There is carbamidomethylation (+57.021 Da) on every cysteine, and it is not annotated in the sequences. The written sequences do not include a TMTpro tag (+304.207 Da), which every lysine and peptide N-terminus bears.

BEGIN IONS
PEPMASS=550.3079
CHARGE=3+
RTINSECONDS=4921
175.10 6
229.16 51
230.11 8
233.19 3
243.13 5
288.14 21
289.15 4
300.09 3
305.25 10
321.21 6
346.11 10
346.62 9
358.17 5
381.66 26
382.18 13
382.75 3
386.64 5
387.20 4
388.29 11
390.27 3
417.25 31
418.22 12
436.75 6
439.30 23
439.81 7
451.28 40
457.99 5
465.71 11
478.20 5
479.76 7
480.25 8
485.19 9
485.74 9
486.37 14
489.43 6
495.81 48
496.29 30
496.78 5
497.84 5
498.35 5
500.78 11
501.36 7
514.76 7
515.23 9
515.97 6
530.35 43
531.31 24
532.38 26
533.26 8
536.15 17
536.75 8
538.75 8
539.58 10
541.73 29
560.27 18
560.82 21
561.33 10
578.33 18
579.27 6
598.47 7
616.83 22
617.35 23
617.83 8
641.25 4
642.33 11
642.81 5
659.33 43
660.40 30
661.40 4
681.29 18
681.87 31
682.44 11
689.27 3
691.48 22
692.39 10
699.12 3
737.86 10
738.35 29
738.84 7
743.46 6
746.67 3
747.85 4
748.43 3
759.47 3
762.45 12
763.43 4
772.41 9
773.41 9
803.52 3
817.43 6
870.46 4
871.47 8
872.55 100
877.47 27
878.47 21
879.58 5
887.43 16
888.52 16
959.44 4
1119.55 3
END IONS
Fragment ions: 175.10 y(1), 288.14 y(2), 417.25 y(3), 530.35 y(4), 659.33 y(5), 772.41 y(6), 887.43 y(7), 479.76 y(8)^2, 578.33 b(3), 691.48 b(4), 762.45 b(5), 877.47 b(6), 439.30 b(6)^2, 495.81 b(7)^2, 1119.55 b(8), 616.83 b(9)^2, 681.29 b(10)^2, 737.86 b(11)^2, 642.33 y(5)-NH3, 870.46 y(7)-NH3, 560.27 b(3)-H2O or b(8)^2, 418.22 y(3) iso1, 579.27 b(3) iso1, 692.39 b(4) iso1, 763.43 b(5) iso1
Interpretation: SGELADLELEIR
Posterior probability: 99%
PTMs: only the fixed ones | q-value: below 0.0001

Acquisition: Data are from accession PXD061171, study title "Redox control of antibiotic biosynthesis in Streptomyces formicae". Organism(s): Streptomyces formicae. The sample: material: whole-cell biomass; medium: SFM agar; time: 5 days growth. Enzyme: trypsin. Which instrument and fragmentation? Orbitrap Eclipse and CID. Fragments were measured at unit resolution, so match them within 0.5 m/z.